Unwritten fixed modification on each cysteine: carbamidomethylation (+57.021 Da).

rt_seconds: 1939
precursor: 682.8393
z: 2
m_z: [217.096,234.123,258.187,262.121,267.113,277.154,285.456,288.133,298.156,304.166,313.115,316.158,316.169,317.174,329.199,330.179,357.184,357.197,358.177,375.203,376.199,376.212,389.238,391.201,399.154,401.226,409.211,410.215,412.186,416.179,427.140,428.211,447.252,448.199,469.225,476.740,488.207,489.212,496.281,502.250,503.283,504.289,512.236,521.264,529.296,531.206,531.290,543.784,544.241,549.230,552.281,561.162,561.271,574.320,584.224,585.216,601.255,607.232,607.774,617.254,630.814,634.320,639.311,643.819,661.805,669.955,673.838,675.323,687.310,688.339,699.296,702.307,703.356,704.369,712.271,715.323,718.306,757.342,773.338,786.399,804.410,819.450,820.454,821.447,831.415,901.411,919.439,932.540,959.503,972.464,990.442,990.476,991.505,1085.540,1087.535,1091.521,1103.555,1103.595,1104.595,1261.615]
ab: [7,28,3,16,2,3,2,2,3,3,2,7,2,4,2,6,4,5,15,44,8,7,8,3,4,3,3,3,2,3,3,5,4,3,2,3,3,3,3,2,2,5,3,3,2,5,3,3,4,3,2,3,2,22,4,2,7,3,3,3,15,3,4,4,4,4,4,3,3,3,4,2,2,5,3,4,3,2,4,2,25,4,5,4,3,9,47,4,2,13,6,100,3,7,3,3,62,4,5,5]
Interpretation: NFIADTEANIEK
Match confidence: confident, 99%
Modifications: none | Formula: C59H93N15O22 | Monoisotopic mass: 1363.6620 Da | Mass error: +1.5 ppm | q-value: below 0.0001 | Protein: Iron compound ABC transporter, periplasmic iron (BruAb2_0553, Q578G4) | Species: Brucella abortus | Precursor neutral mass: 1363.664 Da | Order taken from the database: N1-F2, I10-K12
Interpreted peaks: a2 at 234.123, b2 at 262.121, b3-H2O at 357.197, b3-NH3 at 358.177, b3 at 375.203, y3 at 389.238, internal TEAN at 416.179, internal EANI at 428.211, y4 at 503.283, b5-NH3 at 544.241, y10(2+) at 552.281, b5 at 561.271, y5 at 574.320, parent-H2O(2+) at 673.838, y6 at 703.356, b7-H2O at 773.338, y7-H2O at 786.399, y7 at 804.410, y8-H2O at 901.411, y8 at 919.439, y9-H2O at 972.464, y9 at 990.476, y10-H2O at 1085.540, y10 at 1103.555

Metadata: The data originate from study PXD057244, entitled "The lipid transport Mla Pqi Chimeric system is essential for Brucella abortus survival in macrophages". Taxon: Brucella abortus. The sample was digested using trypsin. Note that the instrument was timsTOF Pro.